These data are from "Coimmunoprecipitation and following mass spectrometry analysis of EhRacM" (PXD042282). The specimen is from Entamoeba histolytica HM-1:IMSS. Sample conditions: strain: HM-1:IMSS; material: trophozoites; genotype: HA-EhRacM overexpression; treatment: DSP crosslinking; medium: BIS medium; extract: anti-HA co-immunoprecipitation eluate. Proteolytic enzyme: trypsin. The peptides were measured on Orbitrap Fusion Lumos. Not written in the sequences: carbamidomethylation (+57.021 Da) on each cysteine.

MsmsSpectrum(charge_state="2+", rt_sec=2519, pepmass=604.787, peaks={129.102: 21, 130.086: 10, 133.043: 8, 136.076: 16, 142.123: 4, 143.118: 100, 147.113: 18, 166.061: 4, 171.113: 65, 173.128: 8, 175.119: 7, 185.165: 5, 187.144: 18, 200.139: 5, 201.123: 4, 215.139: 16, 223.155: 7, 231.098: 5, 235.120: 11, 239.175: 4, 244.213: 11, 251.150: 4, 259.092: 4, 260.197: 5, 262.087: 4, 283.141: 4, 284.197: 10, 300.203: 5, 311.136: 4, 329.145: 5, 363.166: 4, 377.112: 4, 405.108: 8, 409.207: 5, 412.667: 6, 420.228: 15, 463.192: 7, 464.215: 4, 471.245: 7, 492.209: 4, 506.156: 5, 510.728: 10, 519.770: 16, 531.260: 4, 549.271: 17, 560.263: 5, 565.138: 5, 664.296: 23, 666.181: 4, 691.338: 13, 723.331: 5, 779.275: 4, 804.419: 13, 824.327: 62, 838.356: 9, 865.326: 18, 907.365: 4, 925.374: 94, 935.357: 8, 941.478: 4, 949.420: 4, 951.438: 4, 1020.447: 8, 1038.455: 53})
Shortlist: {"AVLTCDECLK": 0.99}
Modifications: only the fixed ones; Formula: C49H85N13O18S2; Theoretical neutral mass: 1207.5577 Da; Matched intensity: 71%; Cleavages seen: 8 of 9; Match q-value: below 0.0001; From protein: phosphoglycerate mutase (2,3-diphosphoglycerate-independent) (EHI_050940, C4LTW4); Residues: 454-463; Species: Entamoeba histolytica
Fragment assignments: a2 143.118, y7 925.374, b2 171.113, y6 824.327, y8 1038.455, y5 664.296, y1-H2O 129.102, y1 147.113, int LT-CO 187.144, y4 549.271, int LT 215.139, y3 420.228, y8-H2O^2 510.728, y1-NH3 130.086, b3 284.197, y8-H2O 1020.447, int CDE 405.108, imm. C(cam) 133.043, y7^2 463.192, y6^2 412.667, int CDEC 565.138, y2 260.197, int TCDE 506.156, y9-H2O^2 560.263, y4-H2O 531.260, int TC 262.087, y7-H2O 907.365, int TCD 377.112